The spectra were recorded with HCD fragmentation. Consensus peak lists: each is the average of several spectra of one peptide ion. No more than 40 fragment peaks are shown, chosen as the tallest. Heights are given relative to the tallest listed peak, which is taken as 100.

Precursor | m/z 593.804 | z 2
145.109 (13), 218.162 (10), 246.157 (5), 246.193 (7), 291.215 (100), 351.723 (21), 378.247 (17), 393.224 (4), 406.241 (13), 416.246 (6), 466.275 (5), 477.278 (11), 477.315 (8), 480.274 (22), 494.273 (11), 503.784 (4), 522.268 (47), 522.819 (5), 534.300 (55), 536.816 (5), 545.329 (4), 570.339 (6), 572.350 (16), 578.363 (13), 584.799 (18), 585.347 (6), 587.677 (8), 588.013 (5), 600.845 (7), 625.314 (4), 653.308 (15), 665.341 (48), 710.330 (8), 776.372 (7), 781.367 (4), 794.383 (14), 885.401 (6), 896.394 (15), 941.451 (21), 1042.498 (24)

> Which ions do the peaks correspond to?
291.215 y_1, 406.241 y_2, 477.278 y_3, 534.300 y_4, 665.341 y_5, 794.383 y_6, 941.451 y_7, 246.157 b_1, 393.224 b_2, 522.268 b_3, 653.308 b_4, 710.330 b_5, 781.367 b_6, 896.394 b_7, 776.372 y_6-H2O, 218.162 a_1, 494.273 a_3, 625.314 a_4, 584.799 precursor-H2O^2, 145.109 intact tag

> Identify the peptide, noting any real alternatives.
* (+144.10)-TFEMGADK(+144.10) (99%)

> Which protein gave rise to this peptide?
Large ribosomal subunit protein eL42 (RPL44, O97231), residues 89 to 96.

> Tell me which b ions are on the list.
b1, b2, b3, b4, b5, b6 and b7.

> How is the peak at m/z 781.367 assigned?
The ion b_6 accounts for m/z 781.367: the first 6 residues (TFEMGA), charge 1+.

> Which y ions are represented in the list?
y1, y2, y3, y4, y5, y6 and y7.